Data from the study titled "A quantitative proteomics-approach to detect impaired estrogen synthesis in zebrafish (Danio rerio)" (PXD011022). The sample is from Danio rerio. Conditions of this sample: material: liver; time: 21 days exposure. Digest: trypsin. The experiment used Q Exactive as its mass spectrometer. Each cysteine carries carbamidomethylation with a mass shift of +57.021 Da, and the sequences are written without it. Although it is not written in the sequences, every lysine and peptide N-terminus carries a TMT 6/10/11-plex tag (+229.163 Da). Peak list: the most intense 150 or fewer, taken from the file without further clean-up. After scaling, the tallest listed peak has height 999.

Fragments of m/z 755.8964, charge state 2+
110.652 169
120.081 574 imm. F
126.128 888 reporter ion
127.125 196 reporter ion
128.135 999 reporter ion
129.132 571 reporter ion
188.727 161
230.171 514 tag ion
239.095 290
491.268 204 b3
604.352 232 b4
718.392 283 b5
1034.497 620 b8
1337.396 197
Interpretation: SSSLNSNDVFVL
How sure: 0.90
Molecular formula: C63[13C]4H108N15[15N]O23
Theoretical neutral mass: 1509.7878 Da
Precursor error: -6.3 ppm
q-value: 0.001
From protein: Villin-1 (vil1, F1QVU3)
Protein positions: 539-550
Organism: Danio rerio